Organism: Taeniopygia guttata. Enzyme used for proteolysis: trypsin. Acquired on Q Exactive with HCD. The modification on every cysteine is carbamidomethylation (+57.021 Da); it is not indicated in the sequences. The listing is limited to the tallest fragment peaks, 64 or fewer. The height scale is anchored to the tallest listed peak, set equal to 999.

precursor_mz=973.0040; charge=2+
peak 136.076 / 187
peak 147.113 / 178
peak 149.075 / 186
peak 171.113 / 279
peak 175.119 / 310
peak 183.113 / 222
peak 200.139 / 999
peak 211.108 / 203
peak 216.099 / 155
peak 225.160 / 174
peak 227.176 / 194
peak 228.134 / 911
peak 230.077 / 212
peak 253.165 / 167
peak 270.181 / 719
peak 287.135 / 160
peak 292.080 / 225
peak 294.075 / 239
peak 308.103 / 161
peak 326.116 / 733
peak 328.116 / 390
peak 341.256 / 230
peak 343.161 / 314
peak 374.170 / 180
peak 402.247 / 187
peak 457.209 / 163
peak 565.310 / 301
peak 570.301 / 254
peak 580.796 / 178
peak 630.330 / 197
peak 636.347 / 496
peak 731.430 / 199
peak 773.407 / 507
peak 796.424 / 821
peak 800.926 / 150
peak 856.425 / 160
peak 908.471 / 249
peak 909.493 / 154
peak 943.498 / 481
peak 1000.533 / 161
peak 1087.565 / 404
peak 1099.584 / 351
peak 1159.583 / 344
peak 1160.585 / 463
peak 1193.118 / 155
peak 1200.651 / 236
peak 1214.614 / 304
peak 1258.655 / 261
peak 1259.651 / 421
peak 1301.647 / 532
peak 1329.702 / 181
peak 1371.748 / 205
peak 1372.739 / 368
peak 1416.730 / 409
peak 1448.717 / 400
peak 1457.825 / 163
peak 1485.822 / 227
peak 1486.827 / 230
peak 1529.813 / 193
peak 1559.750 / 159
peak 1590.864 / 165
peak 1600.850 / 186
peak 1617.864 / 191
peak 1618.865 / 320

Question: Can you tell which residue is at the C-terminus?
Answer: K, lysine.

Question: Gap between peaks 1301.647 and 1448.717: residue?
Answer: Taking the difference yields 147.070, in agreement with phenylalanine (F), residue mass 147.068.

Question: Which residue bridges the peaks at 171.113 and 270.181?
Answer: The residue mass of valine (V) is 99.068, which matches the gap of 99.068.

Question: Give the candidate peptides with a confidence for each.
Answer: {"IGVVQFSN(deam)GVFPEFYLK": "99%"}

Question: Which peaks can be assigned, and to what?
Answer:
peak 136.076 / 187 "imm(Y)"
peak 147.113 / 178 "y(1)"
peak 149.075 / 186 "none"
peak 171.113 / 279 "b(2)"
peak 175.119 / 310 "none"
peak 183.113 / 222 "none"
peak 200.139 / 999 "none"
peak 211.108 / 203 "none"
peak 216.099 / 155 "none"
peak 225.160 / 174 "none"
peak 227.176 / 194 "none"
peak 228.134 / 911 "none"
peak 230.077 / 212 "none"
peak 253.165 / 167 "none"
peak 270.181 / 719 "b(3)"
peak 287.135 / 160 "none"
peak 292.080 / 225 "none"
peak 294.075 / 239 "none"
peak 308.103 / 161 "none"
peak 326.116 / 733 "none"
peak 328.116 / 390 "none"
peak 341.256 / 230 "none"
peak 343.161 / 314 "none"
peak 374.170 / 180 "internal FPE"
peak 402.247 / 187 "none"
peak 457.209 / 163 "none"
peak 565.310 / 301 "none"
peak 570.301 / 254 "none"
peak 580.796 / 178 "none"
peak 630.330 / 197 "none"
peak 636.347 / 496 "none"
peak 731.430 / 199 "none"
peak 773.407 / 507 "none"
peak 796.424 / 821 "y(6)"
peak 800.926 / 150 "none"
peak 856.425 / 160 "none"
peak 908.471 / 249 "none"
peak 909.493 / 154 "none"
peak 943.498 / 481 "y(7)"
peak 1000.533 / 161 "none"
peak 1087.565 / 404 "none"
peak 1099.584 / 351 "y(9)"
peak 1159.583 / 344 "none"
peak 1160.585 / 463 "none"
peak 1193.118 / 155 "none"
peak 1200.651 / 236 "none"
peak 1214.614 / 304 "y(10)"
peak 1258.655 / 261 "none"
peak 1259.651 / 421 "none"
peak 1301.647 / 532 "y(11)"
peak 1329.702 / 181 "none"
peak 1371.748 / 205 "none"
peak 1372.739 / 368 "none"
peak 1416.730 / 409 "none"
peak 1448.717 / 400 "y(12)"
peak 1457.825 / 163 "none"
peak 1485.822 / 227 "none"
peak 1486.827 / 230 "none"
peak 1529.813 / 193 "none"
peak 1559.750 / 159 "y(13)-NH3"
peak 1590.864 / 165 "none"
peak 1600.850 / 186 "none"
peak 1617.864 / 191 "none"
peak 1618.865 / 320 "none"

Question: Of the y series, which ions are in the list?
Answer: y1, y6, y7, y9, y10, y11 and y12.

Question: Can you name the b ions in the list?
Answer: b2 and b3.

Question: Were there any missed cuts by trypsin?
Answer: None were missed.